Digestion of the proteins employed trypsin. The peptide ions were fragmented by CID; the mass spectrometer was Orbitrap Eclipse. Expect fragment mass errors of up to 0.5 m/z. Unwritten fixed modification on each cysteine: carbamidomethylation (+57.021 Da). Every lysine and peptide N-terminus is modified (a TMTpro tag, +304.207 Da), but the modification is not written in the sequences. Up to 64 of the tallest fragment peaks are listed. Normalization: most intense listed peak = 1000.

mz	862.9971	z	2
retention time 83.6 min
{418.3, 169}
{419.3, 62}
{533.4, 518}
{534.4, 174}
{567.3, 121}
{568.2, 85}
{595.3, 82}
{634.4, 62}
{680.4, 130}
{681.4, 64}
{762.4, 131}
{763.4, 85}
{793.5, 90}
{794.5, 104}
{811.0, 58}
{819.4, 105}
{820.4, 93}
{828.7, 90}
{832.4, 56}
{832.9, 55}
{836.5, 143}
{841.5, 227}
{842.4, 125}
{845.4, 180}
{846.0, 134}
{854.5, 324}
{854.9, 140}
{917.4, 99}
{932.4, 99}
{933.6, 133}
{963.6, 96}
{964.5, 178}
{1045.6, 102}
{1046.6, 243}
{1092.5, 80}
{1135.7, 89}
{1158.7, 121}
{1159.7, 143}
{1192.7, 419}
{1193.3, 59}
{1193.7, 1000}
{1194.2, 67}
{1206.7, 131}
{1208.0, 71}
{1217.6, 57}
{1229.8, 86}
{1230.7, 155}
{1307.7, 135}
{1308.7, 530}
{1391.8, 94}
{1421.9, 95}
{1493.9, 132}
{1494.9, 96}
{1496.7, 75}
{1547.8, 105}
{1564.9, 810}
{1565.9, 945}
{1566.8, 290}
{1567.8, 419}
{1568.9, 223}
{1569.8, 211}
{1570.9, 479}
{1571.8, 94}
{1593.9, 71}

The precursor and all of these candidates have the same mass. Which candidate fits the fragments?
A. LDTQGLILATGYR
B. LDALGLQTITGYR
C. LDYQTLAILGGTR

Choose A, LDTQGLILATGYR. Matched b and y ions per candidate: 15 for A, 6 for B and 4 for C.

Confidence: 99%
Labelled peaks: 418.3 is b1, 419.3 is b1 isotope, 533.4 is b2, 534.4 is b2 isotope, 567.3 is y5, 634.4 is b3, 680.4 is y6, 681.4 is y6 isotope, 762.4 is b4, 793.5 is y7, 819.4 is b5, 854.5 is precursor-18^2+, 932.4 is b6, 963.6 is y9, 1045.6 is b7, 1158.7 is b8, 1192.7 is y11, 1229.8 is b9, 1307.7 is y12